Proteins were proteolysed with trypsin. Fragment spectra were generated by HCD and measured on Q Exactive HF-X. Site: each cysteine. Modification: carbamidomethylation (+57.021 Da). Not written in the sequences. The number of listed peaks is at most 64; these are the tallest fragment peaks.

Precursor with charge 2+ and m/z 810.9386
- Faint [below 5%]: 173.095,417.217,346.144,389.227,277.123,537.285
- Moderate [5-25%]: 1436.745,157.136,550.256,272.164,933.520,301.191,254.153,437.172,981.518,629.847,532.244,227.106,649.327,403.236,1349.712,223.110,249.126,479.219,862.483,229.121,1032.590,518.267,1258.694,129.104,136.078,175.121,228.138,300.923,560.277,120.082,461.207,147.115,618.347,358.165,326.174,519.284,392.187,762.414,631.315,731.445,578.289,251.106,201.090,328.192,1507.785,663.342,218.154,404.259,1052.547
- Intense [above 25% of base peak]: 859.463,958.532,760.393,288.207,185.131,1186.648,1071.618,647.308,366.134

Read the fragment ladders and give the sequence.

Precursor neutral mass is 1619.863 Da (m/z 810.9386, charge state 2+).

Here is the y series, read from the C-terminus and starting from water plus a proton (19.018):
y1 175.121: +156.103 = R
y2 288.207: +113.086 = L/I
y3 403.236: +115.029 = D
y4 518.267: +115.031 = D
y5 647.308: +129.041 = E
y6 760.393: +113.085 = L/I
y7 859.463: +99.070 = V
y8 958.532: +99.069 = V
y9 1071.618: +113.086 = L/I
y10 1186.648: +115.030 = D
y11 1349.712: +163.064 = Y
y12 1436.745: +87.033 = S
y13 1507.785: +71.040 = A
From the end of the y ladder to the whole peptide (MH+): 113.08 = L/I

Starting from a proton (1.007), the b series reads from the N-terminus:
b2 185.131: +184.124 = a gap that could be A + L/I
b3 272.164: +87.033 = S
b5 550.256: +278.092 = a gap that could be D + Y, or F + M, or M + M(+15.99)
b6 663.342: +113.086 = L/I
b7 762.414: +99.072 = V

The peptide comes out as IASYDLVVLEDDLR, calculated mass 1619.841 Da. The masses do not tell L from I, so that choice is not read from the ladders.

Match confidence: 99%
Annotated peaks:
175.121: y1
288.207: y2
403.236: y3
518.267: y4
647.308: y5
760.393: y6
859.463: y7
958.532: y8
1071.618: y9
1186.648: y10
1349.712: y11
1436.745: y12
1507.785: y13
185.131: b2
272.164: b3
550.256: b5
663.342: b6
762.414: b7
254.153: b3-H2O
417.217: b4-H2O
532.244: b5-H2O
157.136: a2
223.110: internal-SY-CO
229.121: internal-DL
251.106: internal-SY
328.192: internal-DLV
358.165: internal-LED
366.134: internal-SYD
392.187: internal-YDL
437.172: internal-ASYD
479.219: internal-SYDL
136.078: imm Y